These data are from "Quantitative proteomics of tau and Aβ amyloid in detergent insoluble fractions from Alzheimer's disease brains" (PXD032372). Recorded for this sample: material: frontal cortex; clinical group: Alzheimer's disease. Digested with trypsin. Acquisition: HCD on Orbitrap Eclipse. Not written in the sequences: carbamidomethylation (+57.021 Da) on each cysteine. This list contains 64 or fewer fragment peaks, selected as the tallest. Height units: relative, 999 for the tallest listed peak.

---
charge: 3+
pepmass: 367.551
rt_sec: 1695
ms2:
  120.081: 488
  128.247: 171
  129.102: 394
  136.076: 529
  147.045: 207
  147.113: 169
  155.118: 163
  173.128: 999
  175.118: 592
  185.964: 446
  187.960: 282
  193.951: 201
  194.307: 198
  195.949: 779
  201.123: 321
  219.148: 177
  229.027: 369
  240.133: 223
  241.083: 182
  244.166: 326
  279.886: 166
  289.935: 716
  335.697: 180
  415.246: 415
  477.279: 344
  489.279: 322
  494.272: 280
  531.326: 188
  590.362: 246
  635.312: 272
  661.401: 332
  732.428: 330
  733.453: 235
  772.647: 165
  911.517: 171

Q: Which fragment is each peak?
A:
175.118  y1 +R
477.279  y4 +SSK
590.362  y5 +I
661.401  y6 +A
732.428  y7 +A
415.246  y8++ +P
201.123  b2 +SL
173.128  a2
244.166  a3
240.133  internal APA

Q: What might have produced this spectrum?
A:
* SLAPAAISSKR, 0.99